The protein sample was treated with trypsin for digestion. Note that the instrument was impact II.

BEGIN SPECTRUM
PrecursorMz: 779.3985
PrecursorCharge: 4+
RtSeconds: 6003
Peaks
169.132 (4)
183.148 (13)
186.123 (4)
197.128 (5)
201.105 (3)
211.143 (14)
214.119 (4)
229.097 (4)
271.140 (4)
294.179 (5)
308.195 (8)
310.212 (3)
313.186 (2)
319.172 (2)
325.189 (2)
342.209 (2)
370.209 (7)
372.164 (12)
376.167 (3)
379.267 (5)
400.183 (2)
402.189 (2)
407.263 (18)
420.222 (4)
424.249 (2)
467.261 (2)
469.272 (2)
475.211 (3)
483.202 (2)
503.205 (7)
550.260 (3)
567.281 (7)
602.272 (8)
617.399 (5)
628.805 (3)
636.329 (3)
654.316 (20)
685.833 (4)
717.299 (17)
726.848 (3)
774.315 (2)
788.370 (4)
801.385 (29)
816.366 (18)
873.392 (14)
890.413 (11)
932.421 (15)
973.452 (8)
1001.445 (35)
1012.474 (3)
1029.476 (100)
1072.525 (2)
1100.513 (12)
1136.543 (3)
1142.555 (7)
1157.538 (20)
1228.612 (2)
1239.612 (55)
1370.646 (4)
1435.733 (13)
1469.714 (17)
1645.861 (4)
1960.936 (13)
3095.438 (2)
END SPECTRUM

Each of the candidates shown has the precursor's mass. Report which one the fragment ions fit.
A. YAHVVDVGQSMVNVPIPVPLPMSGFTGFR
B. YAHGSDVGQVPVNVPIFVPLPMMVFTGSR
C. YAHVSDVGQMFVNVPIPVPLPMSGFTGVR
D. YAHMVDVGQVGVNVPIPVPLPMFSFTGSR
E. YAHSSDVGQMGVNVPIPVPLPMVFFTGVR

D
Tally of matched b and y ions: 1 for A, 4 for B, 1 for C, 24 for D and 1 for E.

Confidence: almost certain
Fragment matches:
* 319.172 = y3
* 420.222 = y4
* 567.281 = y5
* 654.316 = y6
* 801.385 = y7
* 932.421 = y8
* 1029.476 = y9
* 1142.555 = y10
* 1239.612 = y11
* 1435.733 = y13
* 1645.861 = y15
* 372.164 = b3
* 503.205 = b4
* 602.272 = b5
* 717.299 = b6
* 816.366 = b7
* 873.392 = b8
* 1001.445 = b9
* 1100.513 = b10
* 1157.538 = b11
* 628.805 = b12(2+)
* 1370.646 = b13
* 685.833 = b13(2+)
* 1469.714 = b14
* 550.260 = y5-17
* 726.848 = b14-17(2+)
* 475.211 = a4
* 788.370 = a7
* 973.452 = a9
* 1072.525 = a10
* 169.132 = VP-28 internal
* 183.148 = PI-28 internal
* 186.123 = VN-28 internal
* 197.128 = VP internal
* 201.105 = PM-28 internal
* 211.143 = PI internal
* 214.119 = VN internal
* 229.097 = PM internal
* 271.140 = GVN internal
* 294.179 = PVP internal
* 308.195 = PIP internal
* 310.212 = VPI internal
* 313.186 = VNV internal
* 370.209 = VGVN internal
* 376.167 = PMF internal
* 400.183 = DVGQ internal
* 407.263 = VPIP internal
* 483.202 = HMVD internal
* 617.399 = PIPVPL internal